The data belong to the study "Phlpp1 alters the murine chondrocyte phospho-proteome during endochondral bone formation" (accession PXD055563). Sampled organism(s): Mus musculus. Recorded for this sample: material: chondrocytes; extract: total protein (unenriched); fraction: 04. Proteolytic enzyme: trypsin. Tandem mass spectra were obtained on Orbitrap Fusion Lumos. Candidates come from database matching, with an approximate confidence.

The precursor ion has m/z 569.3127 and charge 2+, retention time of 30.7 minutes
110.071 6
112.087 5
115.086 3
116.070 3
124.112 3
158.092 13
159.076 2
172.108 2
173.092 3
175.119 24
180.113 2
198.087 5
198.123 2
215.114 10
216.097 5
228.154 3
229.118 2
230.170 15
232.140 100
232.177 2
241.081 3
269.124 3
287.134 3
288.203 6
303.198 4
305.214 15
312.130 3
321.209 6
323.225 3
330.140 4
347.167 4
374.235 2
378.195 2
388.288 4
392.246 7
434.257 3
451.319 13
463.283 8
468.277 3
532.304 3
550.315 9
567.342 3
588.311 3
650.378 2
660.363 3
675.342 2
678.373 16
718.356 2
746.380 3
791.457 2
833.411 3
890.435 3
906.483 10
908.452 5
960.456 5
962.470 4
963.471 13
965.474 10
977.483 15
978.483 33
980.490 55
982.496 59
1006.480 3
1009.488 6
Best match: (tmtpro)-SASQIDGR - high
Elemental formula: C40[13C]7H81N13[15N]2O17 | Mass error: -0.2 ppm | Bond coverage: 7 of 7 | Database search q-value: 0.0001 | Organism: Mus musculus | Observed mass: 1136.611 Da | Order taken from the database: none
Matched peaks: y1 +R at 175.119; y2 +G at 232.140; y3 +D at 347.167; y5 +QI at 588.311; y6 +S at 675.342; y7 +A at 746.380; b1 +(tmtpro)-S at 392.246; b2 +A at 463.283; b3 +S at 550.315; b4 +Q at 678.373; b5 +I at 791.457; b6 +D at 906.483; y1-NH3 at 158.092; y2-NH3 at 215.114; y3-NH3 at 330.140; b3-H2O at 532.304; b4-H2O at 660.363; a4 at 650.378; internal ASQ-H2O at 269.124; internal ASQ at 287.134; imm. R-NH3 at 112.087; intact tag at 305.214